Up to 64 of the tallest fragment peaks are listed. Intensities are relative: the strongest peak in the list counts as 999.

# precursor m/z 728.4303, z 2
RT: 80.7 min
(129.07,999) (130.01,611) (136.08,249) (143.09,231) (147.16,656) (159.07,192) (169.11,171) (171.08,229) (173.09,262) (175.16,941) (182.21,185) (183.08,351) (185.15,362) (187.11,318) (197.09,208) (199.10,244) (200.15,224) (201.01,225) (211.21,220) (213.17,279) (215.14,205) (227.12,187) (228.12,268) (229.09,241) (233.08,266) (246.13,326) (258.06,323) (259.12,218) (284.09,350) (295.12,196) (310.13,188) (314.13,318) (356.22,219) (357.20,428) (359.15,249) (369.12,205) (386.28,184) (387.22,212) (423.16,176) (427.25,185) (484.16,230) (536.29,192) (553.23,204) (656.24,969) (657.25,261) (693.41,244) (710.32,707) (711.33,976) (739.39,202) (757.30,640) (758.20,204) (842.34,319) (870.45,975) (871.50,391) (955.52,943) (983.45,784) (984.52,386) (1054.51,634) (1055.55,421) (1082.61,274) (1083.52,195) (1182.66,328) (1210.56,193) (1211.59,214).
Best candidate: VLRDGDTLLVQVK, probability 99%
Modifications: none
Calculated mass: 1454.8457 Da
Intensity explained: 41%
Cleavages seen: 10 of 12
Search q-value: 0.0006
Protein match: Outer membrane protein assembly factor BamA (bamA, P0A942)
Precursor neutral mass: 1454.846 Da
Residues the ladder does not order: V1-L2, G5-D6
Assigned peaks:
129.07 → y1-H2O
870.45 → b8
656.24 → b6
983.45 → b9
147.16 → y1
757.30 → b7
357.20 → y3-NH3
871.50 → b8 iso1
984.52 → b9 iso1
185.15 → a2
246.13 → y2
213.17 → b2
1082.61 → b10
228.12 → y2-H2O
657.25 → b6 iso1
484.16 → b4
356.22 → y3-H2O
369.12 → b3
758.20 → b7 iso1
739.39 → b7-H2O
1083.52 → b10 iso1
1210.56 → b11

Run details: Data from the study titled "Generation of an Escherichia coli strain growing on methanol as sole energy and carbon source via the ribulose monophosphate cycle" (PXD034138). The biological source of the sample is Escherichia coli. Experimental condition: material: cells. Proteins were cut into peptides with trypsin. Recorded on Orbitrap Fusion Lumos. Low-resolution MS/MS; allow 0.5 m/z on fragment masses.